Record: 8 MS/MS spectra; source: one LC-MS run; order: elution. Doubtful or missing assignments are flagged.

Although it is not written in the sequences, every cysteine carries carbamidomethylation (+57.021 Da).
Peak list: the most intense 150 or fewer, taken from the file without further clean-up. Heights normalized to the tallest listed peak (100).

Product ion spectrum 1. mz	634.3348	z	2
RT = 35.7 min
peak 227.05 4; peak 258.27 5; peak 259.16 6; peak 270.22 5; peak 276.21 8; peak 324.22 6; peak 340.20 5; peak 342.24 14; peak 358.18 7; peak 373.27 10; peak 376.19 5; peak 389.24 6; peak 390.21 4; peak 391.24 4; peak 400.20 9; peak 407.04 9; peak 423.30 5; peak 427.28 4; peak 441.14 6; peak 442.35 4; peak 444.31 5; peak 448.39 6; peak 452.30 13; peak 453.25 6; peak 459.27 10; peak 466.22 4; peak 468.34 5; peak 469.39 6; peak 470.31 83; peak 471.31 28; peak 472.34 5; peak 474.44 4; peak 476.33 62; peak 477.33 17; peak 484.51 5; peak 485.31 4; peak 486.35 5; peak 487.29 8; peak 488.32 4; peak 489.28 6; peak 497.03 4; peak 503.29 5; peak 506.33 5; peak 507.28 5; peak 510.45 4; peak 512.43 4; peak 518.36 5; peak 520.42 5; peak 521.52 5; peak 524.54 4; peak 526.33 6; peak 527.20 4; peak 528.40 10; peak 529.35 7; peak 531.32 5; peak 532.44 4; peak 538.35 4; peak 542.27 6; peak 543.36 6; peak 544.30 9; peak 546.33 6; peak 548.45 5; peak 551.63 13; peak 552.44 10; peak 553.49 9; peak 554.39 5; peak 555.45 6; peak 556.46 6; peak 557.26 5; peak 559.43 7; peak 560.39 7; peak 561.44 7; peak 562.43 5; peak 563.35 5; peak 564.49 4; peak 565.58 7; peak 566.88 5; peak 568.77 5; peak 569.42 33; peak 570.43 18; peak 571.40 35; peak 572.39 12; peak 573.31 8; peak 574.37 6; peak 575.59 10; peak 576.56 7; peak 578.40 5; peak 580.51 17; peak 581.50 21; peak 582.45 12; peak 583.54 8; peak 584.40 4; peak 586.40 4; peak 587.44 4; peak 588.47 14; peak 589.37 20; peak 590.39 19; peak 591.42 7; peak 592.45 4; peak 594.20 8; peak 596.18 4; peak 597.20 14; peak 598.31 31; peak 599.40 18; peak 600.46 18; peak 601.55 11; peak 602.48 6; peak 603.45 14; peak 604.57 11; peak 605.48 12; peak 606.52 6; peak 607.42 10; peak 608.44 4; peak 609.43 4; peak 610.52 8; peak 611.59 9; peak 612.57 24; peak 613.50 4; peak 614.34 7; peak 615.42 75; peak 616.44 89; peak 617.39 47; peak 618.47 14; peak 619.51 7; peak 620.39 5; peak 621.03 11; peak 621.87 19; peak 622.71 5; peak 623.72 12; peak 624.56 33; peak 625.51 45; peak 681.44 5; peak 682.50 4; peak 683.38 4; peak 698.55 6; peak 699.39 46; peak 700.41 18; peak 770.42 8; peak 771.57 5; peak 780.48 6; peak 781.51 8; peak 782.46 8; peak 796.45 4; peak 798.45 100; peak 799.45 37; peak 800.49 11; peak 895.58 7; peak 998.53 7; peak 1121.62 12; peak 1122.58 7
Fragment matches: b8 = 798.45, y4 = 470.31, b7 = 699.39, precursor-H2O++ = 625.51, b8 M+1 = 799.45, y5 = 569.42, b7 M+1 = 700.41, y4-H2O = 452.30, b11 = 1121.62, y3 = 373.27, y2 = 276.21, b9 = 895.58, y10 = 998.53, b11 M+1 = 1122.58, b8-H2O = 780.48, y2-NH3 = 259.16, b2 = 270.22
ID: RP(+15.99)GTAAEVPPEK
Estimated confidence: 0.70
Not ruled out: n/a
Precursor neutral mass: 1266.655 Da

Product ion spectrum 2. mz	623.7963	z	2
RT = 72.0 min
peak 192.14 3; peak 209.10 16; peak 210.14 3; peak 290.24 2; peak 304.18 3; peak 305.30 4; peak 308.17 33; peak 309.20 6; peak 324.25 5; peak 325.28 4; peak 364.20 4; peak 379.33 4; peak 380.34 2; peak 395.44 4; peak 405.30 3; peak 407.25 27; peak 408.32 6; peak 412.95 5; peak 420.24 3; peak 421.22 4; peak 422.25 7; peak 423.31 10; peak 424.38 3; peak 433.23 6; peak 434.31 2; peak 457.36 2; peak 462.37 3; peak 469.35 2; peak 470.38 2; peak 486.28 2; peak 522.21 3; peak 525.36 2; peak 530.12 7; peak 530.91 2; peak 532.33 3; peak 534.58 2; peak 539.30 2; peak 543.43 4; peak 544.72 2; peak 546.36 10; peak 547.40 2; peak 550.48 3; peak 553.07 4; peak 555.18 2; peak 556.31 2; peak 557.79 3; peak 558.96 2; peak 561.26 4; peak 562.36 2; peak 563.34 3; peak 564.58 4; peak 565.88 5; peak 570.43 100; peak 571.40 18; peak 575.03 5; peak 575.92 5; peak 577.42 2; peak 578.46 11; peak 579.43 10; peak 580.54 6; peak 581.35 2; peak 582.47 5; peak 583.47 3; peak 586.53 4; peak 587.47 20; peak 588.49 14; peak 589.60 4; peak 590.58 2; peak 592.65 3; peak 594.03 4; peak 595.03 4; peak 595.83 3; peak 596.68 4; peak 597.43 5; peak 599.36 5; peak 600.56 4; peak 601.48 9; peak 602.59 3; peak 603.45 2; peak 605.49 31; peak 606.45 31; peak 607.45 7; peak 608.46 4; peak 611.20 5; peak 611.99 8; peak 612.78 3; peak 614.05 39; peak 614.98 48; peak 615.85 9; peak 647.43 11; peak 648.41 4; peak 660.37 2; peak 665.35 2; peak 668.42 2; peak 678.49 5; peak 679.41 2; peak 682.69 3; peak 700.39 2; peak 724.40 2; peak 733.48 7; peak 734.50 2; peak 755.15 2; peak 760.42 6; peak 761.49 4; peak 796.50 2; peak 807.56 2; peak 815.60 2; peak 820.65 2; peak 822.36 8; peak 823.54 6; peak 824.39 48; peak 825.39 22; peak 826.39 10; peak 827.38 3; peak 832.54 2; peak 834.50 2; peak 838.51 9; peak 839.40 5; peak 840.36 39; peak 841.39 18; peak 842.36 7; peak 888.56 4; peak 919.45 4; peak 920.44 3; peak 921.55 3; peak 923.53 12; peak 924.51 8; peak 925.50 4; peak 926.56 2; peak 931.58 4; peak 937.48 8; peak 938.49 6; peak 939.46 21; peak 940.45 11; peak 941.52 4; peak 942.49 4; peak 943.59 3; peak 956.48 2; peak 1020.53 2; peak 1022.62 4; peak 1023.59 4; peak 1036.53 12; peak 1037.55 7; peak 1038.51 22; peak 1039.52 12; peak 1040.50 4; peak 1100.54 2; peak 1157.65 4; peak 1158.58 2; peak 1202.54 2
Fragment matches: precursor-H2O++ = 614.98, y7 = 840.36, b3 = 308.17, b4 = 407.25, y9 = 1038.51, y8 = 939.46, y7 M+1 = 841.39, b2 = 209.10, y9 M+1 = 1039.52, y8 M+1 = 940.45, y7-H2O = 822.36, b4 M+1 = 408.32, b8 = 942.49, a4 = 379.33, b8 M+1 = 943.59, y4 = 420.24, b3-H2O = 290.24, y9-H2O = 1020.53, b10 = 1100.54
ID: AHVVP(+15.99)CFDASK
Estimated confidence: 0.70
Not ruled out: n/a
Precursor neutral mass: 1245.578 Da

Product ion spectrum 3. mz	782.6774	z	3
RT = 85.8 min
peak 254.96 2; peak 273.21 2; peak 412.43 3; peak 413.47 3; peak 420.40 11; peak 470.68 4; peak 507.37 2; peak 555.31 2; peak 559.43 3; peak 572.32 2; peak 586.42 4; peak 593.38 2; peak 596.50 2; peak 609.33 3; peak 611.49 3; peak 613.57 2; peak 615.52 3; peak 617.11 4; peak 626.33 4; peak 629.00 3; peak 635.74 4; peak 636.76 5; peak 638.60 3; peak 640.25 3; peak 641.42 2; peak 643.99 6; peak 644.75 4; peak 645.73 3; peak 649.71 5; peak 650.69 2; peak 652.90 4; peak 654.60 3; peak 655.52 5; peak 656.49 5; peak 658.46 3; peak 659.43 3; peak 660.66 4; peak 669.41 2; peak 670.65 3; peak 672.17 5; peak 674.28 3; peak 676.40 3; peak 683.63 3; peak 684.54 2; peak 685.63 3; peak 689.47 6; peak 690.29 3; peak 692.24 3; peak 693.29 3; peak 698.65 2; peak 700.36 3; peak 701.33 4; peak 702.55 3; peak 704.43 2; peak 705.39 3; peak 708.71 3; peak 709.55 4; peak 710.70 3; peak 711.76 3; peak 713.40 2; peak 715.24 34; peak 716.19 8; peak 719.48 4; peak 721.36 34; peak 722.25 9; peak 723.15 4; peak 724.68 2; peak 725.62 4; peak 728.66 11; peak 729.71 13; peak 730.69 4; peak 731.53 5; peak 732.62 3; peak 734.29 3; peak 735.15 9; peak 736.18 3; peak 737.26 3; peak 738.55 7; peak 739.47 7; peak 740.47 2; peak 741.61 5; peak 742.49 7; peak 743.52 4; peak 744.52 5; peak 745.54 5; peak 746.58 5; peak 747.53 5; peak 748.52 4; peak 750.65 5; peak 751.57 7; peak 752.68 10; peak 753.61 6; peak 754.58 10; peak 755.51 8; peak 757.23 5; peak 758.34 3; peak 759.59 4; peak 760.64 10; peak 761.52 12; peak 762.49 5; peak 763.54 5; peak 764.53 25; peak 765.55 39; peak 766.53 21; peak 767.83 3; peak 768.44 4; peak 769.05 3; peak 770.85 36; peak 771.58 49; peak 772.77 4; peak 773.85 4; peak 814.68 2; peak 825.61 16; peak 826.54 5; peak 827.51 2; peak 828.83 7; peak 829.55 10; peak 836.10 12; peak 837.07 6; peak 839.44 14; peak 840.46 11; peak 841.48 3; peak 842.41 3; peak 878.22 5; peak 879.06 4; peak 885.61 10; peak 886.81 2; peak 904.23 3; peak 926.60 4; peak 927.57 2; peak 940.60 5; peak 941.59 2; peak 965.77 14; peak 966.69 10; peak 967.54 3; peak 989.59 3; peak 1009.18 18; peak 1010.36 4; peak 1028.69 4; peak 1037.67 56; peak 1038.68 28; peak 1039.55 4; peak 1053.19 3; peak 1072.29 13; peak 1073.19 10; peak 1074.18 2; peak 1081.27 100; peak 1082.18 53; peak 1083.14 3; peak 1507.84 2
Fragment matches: -
ID: unassigned
Precursor neutral mass: 2345.010 Da

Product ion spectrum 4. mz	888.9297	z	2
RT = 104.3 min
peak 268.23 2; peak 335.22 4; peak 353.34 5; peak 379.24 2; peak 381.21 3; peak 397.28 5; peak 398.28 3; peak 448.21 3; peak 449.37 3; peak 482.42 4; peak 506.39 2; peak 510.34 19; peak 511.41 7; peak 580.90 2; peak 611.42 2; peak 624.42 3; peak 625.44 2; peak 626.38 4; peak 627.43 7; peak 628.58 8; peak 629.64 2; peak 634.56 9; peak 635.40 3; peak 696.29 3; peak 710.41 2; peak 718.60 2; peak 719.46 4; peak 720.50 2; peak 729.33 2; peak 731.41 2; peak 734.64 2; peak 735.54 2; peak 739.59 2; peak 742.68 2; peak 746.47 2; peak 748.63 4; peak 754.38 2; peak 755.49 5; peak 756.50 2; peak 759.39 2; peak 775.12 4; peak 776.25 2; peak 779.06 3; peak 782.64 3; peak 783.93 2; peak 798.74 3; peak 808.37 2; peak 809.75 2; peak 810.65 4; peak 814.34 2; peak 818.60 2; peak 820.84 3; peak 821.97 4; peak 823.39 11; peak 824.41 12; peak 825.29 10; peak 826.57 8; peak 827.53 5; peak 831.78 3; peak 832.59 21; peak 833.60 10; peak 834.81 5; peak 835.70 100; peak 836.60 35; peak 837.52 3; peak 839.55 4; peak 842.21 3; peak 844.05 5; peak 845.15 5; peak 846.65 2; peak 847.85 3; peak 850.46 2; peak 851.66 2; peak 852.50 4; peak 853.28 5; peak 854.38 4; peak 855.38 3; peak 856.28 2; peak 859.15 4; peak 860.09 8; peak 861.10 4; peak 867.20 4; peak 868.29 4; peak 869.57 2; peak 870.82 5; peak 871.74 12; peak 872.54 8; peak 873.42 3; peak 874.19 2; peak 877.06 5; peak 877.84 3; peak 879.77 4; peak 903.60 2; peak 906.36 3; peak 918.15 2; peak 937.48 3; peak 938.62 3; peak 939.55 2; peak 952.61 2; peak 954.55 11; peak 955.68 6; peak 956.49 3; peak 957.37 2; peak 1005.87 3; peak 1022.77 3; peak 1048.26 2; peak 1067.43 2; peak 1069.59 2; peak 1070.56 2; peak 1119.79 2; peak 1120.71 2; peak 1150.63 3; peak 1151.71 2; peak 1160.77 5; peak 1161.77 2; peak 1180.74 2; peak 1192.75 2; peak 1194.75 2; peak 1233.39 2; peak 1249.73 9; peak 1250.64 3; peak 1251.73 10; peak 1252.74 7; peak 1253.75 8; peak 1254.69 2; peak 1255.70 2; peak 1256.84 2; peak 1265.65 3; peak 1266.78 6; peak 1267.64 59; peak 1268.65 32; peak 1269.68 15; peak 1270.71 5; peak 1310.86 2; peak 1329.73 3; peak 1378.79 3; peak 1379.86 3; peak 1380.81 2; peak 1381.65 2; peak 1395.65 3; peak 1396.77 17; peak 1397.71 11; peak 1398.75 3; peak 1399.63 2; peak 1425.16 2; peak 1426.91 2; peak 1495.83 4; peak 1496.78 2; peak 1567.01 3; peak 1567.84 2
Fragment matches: -
ID: unassigned
Precursor neutral mass: 1775.845 Da

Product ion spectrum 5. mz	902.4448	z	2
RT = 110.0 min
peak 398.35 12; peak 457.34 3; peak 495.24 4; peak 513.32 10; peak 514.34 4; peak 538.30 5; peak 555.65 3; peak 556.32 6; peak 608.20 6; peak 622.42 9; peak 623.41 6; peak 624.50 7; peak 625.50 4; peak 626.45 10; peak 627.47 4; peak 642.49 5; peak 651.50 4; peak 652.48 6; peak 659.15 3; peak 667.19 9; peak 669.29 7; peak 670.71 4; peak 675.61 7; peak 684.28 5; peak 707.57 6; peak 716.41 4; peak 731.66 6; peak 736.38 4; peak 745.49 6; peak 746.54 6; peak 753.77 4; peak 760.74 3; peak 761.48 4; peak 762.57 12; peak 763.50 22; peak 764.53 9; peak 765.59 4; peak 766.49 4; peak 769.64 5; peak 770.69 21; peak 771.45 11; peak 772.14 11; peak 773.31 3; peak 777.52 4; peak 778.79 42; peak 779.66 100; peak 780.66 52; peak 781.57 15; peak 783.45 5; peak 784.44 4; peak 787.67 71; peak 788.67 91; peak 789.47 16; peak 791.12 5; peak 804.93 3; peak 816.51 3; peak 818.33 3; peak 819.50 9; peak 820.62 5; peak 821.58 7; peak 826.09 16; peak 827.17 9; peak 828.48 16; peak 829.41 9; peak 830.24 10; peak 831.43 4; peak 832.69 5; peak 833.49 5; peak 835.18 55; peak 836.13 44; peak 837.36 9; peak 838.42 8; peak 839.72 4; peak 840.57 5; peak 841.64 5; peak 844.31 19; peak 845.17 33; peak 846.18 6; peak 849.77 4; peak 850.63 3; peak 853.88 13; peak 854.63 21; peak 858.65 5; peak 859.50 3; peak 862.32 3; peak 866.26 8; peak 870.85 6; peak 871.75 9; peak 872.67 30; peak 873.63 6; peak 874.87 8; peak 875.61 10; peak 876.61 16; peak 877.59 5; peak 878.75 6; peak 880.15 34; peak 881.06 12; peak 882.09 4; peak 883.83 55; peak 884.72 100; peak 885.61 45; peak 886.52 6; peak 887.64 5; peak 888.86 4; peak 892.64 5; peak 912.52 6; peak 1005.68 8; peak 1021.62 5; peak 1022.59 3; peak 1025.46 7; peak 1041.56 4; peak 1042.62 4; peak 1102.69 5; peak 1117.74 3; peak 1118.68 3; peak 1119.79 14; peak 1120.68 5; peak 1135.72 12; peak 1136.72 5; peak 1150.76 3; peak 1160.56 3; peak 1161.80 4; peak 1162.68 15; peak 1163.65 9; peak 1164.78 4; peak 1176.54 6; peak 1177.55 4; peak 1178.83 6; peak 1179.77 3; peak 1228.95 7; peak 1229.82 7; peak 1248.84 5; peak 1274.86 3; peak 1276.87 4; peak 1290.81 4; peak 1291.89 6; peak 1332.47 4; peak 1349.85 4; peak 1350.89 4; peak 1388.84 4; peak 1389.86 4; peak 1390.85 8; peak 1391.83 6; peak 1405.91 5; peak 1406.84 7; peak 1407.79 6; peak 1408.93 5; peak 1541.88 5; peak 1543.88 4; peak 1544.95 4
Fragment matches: y6 or y13-H2O++ = 779.66, y13++ = 788.67, y14++ = 845.17, y9 = 1135.72, y3 = 398.35, y5 = 626.45, y4 = 513.32, b9 = 1025.46, b6 = 669.29, b5 = 556.32, b8 = 912.52, b7 = 783.45, y9 M+1 = 1136.72, b5-H2O = 538.30, y4-H2O = 495.24, y4 M+1 = 514.34, b13 = 1543.88, b13 M+1 = 1544.95, y5 M+1 = 627.47, b10-H2O = 1160.56
ID: DLPETLNELH(+15.99)LDHNK
Estimated confidence: 0.70
Not ruled out: n/a
Precursor neutral mass: 1802.875 Da

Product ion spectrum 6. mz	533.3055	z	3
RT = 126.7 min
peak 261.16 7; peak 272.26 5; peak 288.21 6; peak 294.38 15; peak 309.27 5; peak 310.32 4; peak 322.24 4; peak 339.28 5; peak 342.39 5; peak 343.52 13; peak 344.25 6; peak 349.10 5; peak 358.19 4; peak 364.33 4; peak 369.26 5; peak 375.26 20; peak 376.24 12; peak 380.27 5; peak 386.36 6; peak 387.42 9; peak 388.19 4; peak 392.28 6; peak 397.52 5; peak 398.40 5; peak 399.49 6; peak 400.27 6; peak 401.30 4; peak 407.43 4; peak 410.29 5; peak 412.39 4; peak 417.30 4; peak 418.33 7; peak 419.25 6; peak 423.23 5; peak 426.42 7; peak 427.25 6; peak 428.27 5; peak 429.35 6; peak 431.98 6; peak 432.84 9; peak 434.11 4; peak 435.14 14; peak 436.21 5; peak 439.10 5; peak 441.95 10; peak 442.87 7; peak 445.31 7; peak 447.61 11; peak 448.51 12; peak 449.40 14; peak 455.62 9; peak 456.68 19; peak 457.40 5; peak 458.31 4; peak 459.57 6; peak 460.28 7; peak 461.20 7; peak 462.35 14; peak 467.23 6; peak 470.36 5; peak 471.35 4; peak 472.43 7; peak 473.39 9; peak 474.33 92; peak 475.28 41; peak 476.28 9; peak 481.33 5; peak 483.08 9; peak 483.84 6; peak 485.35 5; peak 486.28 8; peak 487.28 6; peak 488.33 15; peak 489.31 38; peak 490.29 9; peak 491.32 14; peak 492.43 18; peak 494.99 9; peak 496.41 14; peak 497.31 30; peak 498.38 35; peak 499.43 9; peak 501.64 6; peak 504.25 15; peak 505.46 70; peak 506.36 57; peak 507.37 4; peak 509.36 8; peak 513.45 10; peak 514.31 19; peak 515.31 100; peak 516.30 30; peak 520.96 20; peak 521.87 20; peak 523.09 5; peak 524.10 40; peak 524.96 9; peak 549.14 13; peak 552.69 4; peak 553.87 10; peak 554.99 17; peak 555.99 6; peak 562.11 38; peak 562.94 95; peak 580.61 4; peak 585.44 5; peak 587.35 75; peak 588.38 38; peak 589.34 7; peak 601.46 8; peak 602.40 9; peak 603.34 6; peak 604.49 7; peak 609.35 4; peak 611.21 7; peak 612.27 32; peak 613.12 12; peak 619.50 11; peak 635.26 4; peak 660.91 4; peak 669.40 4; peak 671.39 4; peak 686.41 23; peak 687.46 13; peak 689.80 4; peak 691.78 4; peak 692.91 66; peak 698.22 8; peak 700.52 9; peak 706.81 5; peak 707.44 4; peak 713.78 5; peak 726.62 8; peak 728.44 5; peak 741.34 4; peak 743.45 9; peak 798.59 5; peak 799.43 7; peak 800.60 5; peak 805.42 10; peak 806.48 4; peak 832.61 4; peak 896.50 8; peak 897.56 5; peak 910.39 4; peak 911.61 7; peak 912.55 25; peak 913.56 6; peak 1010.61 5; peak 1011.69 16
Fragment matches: -
ID: no reliable match
Precursor neutral mass: 1596.895 Da

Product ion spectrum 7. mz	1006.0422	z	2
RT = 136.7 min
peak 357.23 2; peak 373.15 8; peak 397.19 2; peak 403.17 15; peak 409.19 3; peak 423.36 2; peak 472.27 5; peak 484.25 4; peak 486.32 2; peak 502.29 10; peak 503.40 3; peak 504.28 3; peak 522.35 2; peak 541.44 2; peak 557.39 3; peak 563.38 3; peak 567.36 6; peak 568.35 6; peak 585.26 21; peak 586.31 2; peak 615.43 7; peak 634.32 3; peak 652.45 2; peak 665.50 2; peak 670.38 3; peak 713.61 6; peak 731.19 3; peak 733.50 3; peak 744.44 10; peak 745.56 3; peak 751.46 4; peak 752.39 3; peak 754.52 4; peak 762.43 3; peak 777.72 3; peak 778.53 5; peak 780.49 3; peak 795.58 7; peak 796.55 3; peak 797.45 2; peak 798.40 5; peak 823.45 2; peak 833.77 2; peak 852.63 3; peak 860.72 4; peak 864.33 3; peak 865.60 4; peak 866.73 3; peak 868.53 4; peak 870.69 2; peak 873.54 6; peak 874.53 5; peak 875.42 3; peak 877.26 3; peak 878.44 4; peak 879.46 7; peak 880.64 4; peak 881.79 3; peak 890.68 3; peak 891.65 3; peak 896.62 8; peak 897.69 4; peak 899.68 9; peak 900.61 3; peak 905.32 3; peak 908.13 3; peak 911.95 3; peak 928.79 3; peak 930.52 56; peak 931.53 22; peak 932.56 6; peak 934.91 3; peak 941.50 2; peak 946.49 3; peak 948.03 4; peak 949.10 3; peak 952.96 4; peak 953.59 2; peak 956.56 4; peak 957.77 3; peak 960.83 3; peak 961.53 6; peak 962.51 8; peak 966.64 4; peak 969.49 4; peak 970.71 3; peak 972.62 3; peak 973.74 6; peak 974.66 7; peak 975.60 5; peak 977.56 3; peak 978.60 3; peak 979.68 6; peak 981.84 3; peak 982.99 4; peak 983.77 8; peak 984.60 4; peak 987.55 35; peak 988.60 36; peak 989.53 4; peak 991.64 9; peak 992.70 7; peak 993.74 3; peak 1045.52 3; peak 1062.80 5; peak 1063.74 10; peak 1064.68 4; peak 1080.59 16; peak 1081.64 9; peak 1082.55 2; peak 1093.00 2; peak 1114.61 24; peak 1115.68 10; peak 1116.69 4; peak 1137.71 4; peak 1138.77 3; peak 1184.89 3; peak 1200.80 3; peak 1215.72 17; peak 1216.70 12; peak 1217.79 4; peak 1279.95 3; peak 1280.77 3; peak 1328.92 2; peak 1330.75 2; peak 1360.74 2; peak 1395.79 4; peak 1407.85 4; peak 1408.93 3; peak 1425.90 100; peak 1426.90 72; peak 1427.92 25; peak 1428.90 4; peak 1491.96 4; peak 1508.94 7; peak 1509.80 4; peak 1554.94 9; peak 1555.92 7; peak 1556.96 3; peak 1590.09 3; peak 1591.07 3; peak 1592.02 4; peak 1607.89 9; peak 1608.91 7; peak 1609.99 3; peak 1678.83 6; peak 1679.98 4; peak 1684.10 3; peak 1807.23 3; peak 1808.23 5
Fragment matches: y14 = 1425.90, y14 M+1 = 1426.90, y9 = 930.52, y11 = 1114.61, y9 M+1 = 931.53, b5 = 585.26, y12 = 1215.72, b10 = 1080.59, y4 = 403.17, y12 M+1 = 1216.70, y5 = 502.29, y11 M+1 = 1115.68, b10-NH3 = 1063.74, y7 = 744.44, b9-H2O = 991.64, b15 = 1607.89, b10 M+1 = 1081.64, y17++ = 899.68, y15 = 1554.94, b8 = 896.62, b9-H2O M+1 = 992.70, y15 M+1 = 1555.92, y6 = 615.43, b8-NH3 = 879.46, b15 M+1 = 1608.91, y8 = 873.54, b16 = 1678.83, b5-H2O = 567.36, y14-H2O = 1407.85, b13 = 1395.79, b8-NH3 M+1 = 880.64, b16 M+1 = 1679.98, b8-H2O = 878.44, b8 M+1 = 897.69, a8 = 868.53, b11 = 1137.71, b10-NH3 M+1 = 1064.68, a5 = 557.39, y14-H2O M+1 = 1408.93, b11 M+1 = 1138.77, y5 M+1 = 503.40, y7 M+1 = 745.56, b5 M+1 = 586.31
ID: VLNEEPLTLAGEEIVAQGK at M+1
Estimated confidence: 0.99
Not ruled out: n/a
Mods: none
Protein match: Polycystin-1 (PKD1, P98161)
Precursor neutral mass: 2010.070 Da (M+1 peak)

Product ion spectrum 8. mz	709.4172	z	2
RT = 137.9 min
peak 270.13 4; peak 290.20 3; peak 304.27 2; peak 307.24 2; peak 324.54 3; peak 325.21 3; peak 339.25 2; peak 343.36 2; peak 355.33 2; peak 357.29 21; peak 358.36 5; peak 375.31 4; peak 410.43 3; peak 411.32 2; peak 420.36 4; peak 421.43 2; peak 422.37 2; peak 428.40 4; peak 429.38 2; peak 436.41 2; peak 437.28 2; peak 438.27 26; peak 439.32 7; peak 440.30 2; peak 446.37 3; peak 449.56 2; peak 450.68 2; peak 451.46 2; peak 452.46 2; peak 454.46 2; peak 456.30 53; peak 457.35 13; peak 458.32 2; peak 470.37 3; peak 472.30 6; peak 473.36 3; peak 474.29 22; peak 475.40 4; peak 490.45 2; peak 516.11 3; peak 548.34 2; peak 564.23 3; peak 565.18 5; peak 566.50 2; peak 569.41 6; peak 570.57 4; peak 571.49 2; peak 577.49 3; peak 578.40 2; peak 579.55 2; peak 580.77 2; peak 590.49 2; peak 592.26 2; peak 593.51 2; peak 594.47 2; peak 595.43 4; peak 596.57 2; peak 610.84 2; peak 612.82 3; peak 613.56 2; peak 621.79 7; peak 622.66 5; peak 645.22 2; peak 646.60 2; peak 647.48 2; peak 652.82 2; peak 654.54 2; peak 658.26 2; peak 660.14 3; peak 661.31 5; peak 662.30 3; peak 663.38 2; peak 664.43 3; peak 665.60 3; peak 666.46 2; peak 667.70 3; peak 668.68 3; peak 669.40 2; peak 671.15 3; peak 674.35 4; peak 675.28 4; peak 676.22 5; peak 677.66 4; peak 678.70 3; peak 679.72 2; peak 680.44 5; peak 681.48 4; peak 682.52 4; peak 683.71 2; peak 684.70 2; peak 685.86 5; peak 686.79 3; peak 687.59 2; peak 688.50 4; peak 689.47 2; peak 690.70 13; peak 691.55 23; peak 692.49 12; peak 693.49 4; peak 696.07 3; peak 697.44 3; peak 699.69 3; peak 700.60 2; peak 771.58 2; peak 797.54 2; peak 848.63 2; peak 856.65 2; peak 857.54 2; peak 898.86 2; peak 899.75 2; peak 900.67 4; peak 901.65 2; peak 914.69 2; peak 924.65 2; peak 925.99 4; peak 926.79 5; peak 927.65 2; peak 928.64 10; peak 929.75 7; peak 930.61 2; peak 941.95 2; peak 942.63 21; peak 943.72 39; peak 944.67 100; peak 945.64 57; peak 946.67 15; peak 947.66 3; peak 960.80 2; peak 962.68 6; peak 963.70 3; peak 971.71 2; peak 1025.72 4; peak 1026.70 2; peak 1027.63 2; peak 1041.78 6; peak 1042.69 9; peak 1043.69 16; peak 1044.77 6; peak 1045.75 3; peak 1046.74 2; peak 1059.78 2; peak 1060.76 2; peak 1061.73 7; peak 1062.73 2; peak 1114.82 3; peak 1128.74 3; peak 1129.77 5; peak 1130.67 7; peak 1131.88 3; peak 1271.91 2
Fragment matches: y8 = 944.67, y8 M+1 = 945.64, y4 or b5-H2O = 456.30, y4-H2O = 438.27, b5 = 474.29, y3 = 357.29, y9 = 1043.69, y9 M+1 = 1044.77, y3 M+1 = 358.36, b4 = 375.31, b5 M+1 = 475.40, b3-H2O = 270.13, a5 = 446.37, y3-H2O = 339.25
ID: SSLSVP(+15.99)YVIVPLK
Estimated confidence: 0.40
Not ruled out: SSLSVPYVIVP(+15.99)LK (0.15)
Too few site-determining ions to place the modification firmly.
Precursor neutral mass: 1416.820 Da

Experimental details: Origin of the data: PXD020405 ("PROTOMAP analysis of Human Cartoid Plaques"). Derived from Homo sapiens. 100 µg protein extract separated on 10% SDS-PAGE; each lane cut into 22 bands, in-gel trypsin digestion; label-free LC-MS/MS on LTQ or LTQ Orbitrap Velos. The digesting enzyme was trypsin. Fragment ions were generated by CID. MS2 resolution: low (0.5 m/z tolerance).